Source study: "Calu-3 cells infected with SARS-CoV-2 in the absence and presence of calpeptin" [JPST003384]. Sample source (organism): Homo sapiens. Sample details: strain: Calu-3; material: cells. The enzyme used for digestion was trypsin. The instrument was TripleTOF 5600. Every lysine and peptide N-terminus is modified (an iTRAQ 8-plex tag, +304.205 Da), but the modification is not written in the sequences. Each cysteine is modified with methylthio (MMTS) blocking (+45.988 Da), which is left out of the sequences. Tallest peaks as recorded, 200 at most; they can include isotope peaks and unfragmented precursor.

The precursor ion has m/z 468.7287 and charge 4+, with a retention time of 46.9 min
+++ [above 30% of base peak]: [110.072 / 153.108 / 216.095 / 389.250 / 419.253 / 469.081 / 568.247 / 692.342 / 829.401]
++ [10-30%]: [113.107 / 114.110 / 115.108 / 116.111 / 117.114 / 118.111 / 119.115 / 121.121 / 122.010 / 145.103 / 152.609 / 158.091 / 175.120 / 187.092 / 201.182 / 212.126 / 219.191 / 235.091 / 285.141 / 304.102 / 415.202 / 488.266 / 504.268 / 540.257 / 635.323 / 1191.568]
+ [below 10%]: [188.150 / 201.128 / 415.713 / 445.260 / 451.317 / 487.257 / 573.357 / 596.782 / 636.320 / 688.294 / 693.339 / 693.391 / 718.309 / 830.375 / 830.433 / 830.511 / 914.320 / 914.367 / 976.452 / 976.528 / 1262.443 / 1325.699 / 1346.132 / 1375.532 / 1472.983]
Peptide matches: {"NCLTNFHGMDLTR": "99%"}
Chemical formula: C71[13C]7H126N23[15N]O23S3
Calculated monoisotopic mass: 1870.8795 Da
Intensity explained: 61%
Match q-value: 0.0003
Protein: Small ribosomal subunit protein eS1 (RPS3A, P61247)
Protein positions: 95-107
Taxon: Homo sapiens
Measured neutral mass: 1870.886 Da
Ions assigned:
110.072  imm. H
113.107  reporter ion
114.110  reporter ion
115.108  reporter ion
116.111  reporter ion
117.114  reporter ion
118.111  reporter ion
119.115  reporter ion
121.121  reporter ion
158.091  y1-17
175.120  y1
216.095  int TN
389.250  y3
415.202  y7^2
419.253  b1
487.257  y4-17
504.268  y4
540.257  a2
568.247  b2
635.323  y5
692.342  y6
693.339  y6 13C
718.309  y12-18^2
829.401  y7
976.452  y8
1191.568  y10